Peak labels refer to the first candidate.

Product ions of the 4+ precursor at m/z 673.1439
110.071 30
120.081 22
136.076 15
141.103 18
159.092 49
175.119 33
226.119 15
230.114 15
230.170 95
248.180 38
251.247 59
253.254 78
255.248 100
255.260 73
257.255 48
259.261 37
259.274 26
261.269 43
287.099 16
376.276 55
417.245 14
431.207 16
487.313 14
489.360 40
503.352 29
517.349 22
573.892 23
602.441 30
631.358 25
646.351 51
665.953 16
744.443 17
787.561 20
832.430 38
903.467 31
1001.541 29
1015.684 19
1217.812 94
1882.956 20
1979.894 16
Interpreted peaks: y1 (175.119), y3 (417.245), y5 (646.351), y6 (832.430), y7 (903.467), b5²⁺ (517.349), b6²⁺ (573.892), b7 (1217.812), b8²⁺ (665.953), b5-H2O (1015.684), int GND (287.099), H immonium (110.071), W immonium (159.092), cleaved tag (230.170)
Candidate sequences:
1. [+229.1629]-HK[+229.1629]IPVIALVGNDAAWTQIER - probable
Chemical formula: C117[13C]8H203N31[15N]2O32
Precursor error: -0.6 ppm
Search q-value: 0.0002
Source protein: 2-hydroxyacyl-CoA lyase 2 (MGAL_10B059971, A0A8B6GU83)
Residues: 401-420
Observed mass: 2688.546 Da
Residues whose order the peaks leave open: H1-V5, V9-A13, T16-Q17, I18-E19

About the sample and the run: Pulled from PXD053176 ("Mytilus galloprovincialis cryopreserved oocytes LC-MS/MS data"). The sample was taken from Mytilus galloprovincialis. The sample: material: oocytes; multiplexed conditions: seawater control, DMSO 1.5 M, ethylene glycol 1.5 M, each cryoprotectant with flash freezing or monitored slow freezing; fraction: 7. Protein digestion was performed with trypsin. Measured on LTQ Orbitrap Elite.